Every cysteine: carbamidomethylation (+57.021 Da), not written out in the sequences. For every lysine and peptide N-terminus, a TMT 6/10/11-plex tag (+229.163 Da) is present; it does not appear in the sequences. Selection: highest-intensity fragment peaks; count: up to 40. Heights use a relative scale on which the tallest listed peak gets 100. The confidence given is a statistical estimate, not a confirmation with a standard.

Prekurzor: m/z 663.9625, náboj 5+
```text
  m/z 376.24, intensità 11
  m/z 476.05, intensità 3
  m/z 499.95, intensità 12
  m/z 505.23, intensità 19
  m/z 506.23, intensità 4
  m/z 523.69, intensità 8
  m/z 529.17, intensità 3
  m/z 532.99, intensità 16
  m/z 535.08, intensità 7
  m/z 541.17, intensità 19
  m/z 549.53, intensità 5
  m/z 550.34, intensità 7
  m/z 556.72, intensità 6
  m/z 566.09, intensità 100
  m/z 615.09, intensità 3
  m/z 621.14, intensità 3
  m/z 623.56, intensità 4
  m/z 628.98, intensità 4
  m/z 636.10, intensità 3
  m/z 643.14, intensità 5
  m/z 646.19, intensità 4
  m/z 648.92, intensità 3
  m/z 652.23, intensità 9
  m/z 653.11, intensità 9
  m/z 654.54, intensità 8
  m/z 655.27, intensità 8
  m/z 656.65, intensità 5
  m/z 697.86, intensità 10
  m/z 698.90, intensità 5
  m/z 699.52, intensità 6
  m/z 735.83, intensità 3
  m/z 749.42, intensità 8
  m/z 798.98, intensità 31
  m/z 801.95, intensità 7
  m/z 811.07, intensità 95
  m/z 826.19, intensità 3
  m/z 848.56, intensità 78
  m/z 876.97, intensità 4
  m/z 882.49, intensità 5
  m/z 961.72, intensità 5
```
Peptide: AALAGGTTM[Oxidation]IIDHVVPEPGSSLLTSFEK, tentative
Fragment ions:
y1 376.24
y2 505.23
y2 13C 506.23
y3 652.23
y11²⁺ 697.86
b14²⁺ 798.98
y13²⁺ 811.07
b15²⁺ 848.56
b17²⁺ 961.72

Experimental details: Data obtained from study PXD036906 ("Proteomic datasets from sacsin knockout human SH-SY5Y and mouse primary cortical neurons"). Sample species: Mus musculus. Enzyme: trypsin. The experiment used CID for fragmentation. Fragments were measured at unit resolution, so match them within 0.5 m/z.